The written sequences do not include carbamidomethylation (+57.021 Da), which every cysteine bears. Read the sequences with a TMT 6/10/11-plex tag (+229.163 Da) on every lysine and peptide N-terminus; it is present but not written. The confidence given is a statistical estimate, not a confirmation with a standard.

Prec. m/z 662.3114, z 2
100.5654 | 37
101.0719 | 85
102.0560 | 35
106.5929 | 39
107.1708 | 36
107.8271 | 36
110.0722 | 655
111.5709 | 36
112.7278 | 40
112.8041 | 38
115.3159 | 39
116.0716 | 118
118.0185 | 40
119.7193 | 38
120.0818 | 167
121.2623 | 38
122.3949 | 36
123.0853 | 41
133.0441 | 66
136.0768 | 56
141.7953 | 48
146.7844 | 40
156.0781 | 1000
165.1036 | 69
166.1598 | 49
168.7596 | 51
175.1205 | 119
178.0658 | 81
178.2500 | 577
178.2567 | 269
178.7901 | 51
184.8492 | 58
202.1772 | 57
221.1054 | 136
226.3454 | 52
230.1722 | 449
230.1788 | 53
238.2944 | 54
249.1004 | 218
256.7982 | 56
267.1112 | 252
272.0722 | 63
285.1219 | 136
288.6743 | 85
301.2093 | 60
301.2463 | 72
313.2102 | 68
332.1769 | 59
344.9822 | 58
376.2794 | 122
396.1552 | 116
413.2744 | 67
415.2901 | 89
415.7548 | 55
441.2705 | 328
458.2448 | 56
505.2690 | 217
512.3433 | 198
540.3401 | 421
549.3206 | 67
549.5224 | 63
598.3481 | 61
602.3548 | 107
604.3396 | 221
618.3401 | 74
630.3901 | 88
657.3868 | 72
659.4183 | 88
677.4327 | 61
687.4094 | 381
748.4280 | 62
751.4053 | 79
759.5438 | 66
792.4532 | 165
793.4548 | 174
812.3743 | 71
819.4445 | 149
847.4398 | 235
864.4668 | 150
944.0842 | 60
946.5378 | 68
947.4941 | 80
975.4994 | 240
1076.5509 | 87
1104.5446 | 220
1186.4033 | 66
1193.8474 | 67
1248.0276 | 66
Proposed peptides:
1) M(+15.99)QVFCQEH, probability 98%
Elemental formula: C53[13C]4H87N14[15N]O17S2; Explained intensity: 48%; Cleavages seen: 5 of 7; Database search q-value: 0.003
Assigned peaks: 156.0781 = y1, 285.1219 = y2, 505.2690 = b2, 604.3396 = b3, 751.4053 = b4, 267.1112 = y2-H2O, 396.1552 = y3-NH3, 441.2705 = b2-CH4SO, 540.3401 = b3-CH4SO, 687.4094 = b4-CH4SO, 847.4398 = b5-CH4SO, 975.4994 = b6-CH4SO, 1104.5446 = b7-CH4SO, 101.0719 = imm(Q), 102.0560 = imm(E), 110.0722 = imm(H), 120.0818 = imm(F), 133.0441 = imm(C(cam)), 230.1722 = intact tag

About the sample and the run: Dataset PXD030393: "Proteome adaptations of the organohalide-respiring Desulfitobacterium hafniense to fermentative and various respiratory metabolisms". Sample origin: Desulfitobacterium hafniense DCB-2. Recorded for this sample: strain: DCB-2; material: cells; extract: OFF-Gel peptide fraction; fraction: 05. Digestion protease: trypsin. The instrument was Orbitrap Fusion Lumos, and the fragmentation method was HCD.